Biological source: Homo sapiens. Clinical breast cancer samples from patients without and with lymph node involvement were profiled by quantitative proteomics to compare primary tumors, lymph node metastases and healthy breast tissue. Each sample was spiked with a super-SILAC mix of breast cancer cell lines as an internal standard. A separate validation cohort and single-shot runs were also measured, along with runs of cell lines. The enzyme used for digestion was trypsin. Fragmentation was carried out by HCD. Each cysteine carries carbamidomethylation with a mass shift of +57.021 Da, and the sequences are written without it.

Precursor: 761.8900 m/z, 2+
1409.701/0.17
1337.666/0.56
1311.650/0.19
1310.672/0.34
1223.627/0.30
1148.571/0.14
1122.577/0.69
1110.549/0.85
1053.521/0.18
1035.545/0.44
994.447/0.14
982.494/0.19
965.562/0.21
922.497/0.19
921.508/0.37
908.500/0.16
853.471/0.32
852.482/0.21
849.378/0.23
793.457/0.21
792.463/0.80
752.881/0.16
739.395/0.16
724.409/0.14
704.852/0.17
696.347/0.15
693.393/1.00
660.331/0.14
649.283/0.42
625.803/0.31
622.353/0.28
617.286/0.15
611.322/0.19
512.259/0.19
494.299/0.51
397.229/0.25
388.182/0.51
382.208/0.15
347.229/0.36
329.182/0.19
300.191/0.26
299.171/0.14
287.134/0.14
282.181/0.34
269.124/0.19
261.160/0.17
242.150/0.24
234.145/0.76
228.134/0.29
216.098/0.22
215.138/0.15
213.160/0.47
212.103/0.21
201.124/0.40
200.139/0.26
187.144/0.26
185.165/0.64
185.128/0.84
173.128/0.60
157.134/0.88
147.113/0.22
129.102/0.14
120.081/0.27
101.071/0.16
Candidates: {"IAGGTSNEVAQFLSK as its M+1 isotope": "90%"}
Modifications: none; Elemental formula: C66H108N18O23; Theoretical neutral mass: 1520.7835 Da; Share of listed intensity explained: 55%; Bonds covered: 14 of 14; Species: Homo sapiens; Observed mass: 1521.765 Da (M+1 peak); Order taken from the database: none
Explained peaks:
1409.701/0.17 [?]
1337.666/0.56 [y13]
1311.650/0.19 [?]
1310.672/0.34 [?]
1223.627/0.30 [y11]
1148.571/0.14 [?]
1122.577/0.69 [y10]
1110.549/0.85 [?]
1053.521/0.18 [?]
1035.545/0.44 [y9]
994.447/0.14 [?]
982.494/0.19 [?]
965.562/0.21 [?]
922.497/0.19 [?]
921.508/0.37 [y8]
908.500/0.16 [?]
853.471/0.32 [?]
852.482/0.21 [?]
849.378/0.23 [?]
793.457/0.21 [?]
792.463/0.80 [y7]
752.881/0.16 [precursor-NH3++]
739.395/0.16 [?]
724.409/0.14 [?]
704.852/0.17 [y14++]
696.347/0.15 [y14-NH3++]
693.393/1.00 [y6]
660.331/0.14 [y13-H2O++]
649.283/0.42 [?]
625.803/0.31 [?]
622.353/0.28 [y5]
617.286/0.15 [?]
611.322/0.19 [?]
512.259/0.19 [?]
494.299/0.51 [y4]
397.229/0.25 [?]
388.182/0.51 [?]
382.208/0.15 [b5-H2O]
347.229/0.36 [y3]
329.182/0.19 [?]
300.191/0.26 [?]
299.171/0.14 [b4]
287.134/0.14 [int. AGGT]
282.181/0.34 [?]
269.124/0.19 [?]
261.160/0.17 [int. FL]
242.150/0.24 [b3]
234.145/0.76 [y2]
228.134/0.29 [?]
216.098/0.22 [int. GGT]
215.138/0.15 [?]
213.160/0.47 [?]
212.103/0.21 [?]
201.124/0.40 [int. LS]
200.139/0.26 [?]
187.144/0.26 [?]
185.165/0.64 [?]
185.128/0.84 [b2]
173.128/0.60 [int. LS-CO]
157.134/0.88 [a2]
147.113/0.22 [y1]
129.102/0.14 [y1-H2O]
120.081/0.27 [immonium F]
101.071/0.16 [immonium Q]